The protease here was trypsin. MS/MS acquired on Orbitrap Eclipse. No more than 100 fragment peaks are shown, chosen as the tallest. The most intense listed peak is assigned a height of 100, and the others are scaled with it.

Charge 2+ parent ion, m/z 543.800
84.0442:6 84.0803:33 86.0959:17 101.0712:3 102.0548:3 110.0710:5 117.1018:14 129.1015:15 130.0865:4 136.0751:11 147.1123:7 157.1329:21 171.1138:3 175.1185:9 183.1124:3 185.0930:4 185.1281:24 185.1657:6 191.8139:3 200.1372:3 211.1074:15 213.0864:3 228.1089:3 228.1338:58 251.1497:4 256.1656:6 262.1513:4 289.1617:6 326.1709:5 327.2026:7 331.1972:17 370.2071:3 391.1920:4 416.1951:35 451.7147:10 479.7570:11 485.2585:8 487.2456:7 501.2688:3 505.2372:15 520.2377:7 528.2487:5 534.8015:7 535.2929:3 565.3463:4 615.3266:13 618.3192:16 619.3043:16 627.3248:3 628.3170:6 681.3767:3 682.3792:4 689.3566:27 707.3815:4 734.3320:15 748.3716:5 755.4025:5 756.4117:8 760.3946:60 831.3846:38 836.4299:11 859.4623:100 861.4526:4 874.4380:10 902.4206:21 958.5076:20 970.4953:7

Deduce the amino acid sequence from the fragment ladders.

With a charge of 2+, the precursor at m/z 543.800 amounts to 1085.585 Da as a neutral molecule.

y ions read from the C-terminal end; the starting point is water plus a proton (19.018):
y1 175.1185: +156.1007 = R
y2 289.1617: +114.0432 = N
y4 505.2372: +216.0755 = maybe D + T, or E + S; order not shown
y5 618.3192: +113.0820 = L/I
y6 689.3566: +71.0374 = A
y7 760.3946: +71.0380 = A
y8 859.4623: +99.0677 = V
The gap from the last y ion to the whole peptide (MH+) is 227.13, which corresponds to maybe A + R, or L/I + N, or Q + V; order not shown

b series read N-terminus first; origin at a proton (1.007):
b2 228.1338: +227.1265 = maybe A + R, or L/I + N, or Q + V; order not shown
b3 327.2026: +99.0688 = V

Result: [gap 227.1265]VAAL[gap 216.0755]NR, incomplete where a mass is shown. L = Leu or Ile.

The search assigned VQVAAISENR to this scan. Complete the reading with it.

VQ weighs 227.127, for the gap of 227.1265.
SE weighs 216.075, for the gap of 216.0755.
Peptide mass: 1085.583 Da (calculated).

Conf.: 99%
Peak identities: 84.0442 [imm(E-H2O)], 86.0959 [imm(L/I)], 101.0712 [imm(Q)], 102.0548 [imm(E)], 171.1138 [VA internal], 175.1185 [y1], 200.1372 [a2], 211.1074 [b2-NH3], 228.1338 [b2], 289.1617 [y2], 327.2026 [b3], 370.2071 [QVAA internal], 485.2585 [y9-H2O++], 505.2372 [y4], 618.3192 [y5], 689.3566 [y6], 760.3946 [y7], 859.4623 [y8], 970.4953 [y9-NH3]
Likely interfering peptide: AIAPDVEESR (2+, m/z 543.78): 185.1281 [b2], 256.1656 [b3], 262.1513 [y2], 391.1920 [y3], 520.2377 [y4], 619.3043 [y5], 734.3320 [y6], 831.3846 [y7], 902.4206 [y8]